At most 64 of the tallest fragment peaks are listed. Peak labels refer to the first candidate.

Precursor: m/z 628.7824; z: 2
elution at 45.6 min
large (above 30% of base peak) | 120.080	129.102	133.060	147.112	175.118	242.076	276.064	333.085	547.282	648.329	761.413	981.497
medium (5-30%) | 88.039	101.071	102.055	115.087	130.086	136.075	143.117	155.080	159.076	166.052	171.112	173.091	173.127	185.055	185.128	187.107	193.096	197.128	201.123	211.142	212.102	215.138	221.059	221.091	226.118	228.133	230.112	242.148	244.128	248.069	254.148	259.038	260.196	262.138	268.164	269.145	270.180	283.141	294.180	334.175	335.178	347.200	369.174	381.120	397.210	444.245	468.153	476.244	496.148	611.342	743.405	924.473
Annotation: y1 +R at 175.118; y3 +TA at 347.200; y4 +E at 476.244; y5 +A at 547.282; y6 +T at 648.329; y7 +L at 761.413; y8 +Y at 924.473; y9 +G at 981.497; b2 +N[Deamidated]C[Carbamidomethyl] at 276.064; b3 +G at 333.085; b4 +Y at 496.148; y7-H2O at 743.405; b2-NH3 at 259.038; a1 at 88.039; a2 at 248.069; a4 at 468.153; TA-H2O internal at 155.080; TA internal at 173.091; GY-CO internal at 193.096; LT-H2O internal at 197.128; LT internal at 215.138; GY internal at 221.091; GYL internal at 334.175; C[Carbamidomethyl]GY internal at 381.120; Imm-E at 102.055; Imm-Y at 136.075
Assignment: N[Deamidated]C[Carbamidomethyl]GYLTAETAR (prob. 99%)
Molecular formula: C51H81N15O20S
Theoretical neutral mass: 1255.5503 Da
Error: -0.0 ppm
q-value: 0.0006
Order not shown by the fragments: N1-C2, T9-A10

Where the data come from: enzyme=trypsin. For these measurements the instrument was Q Exactive Plus and fragmentation was done by HCD.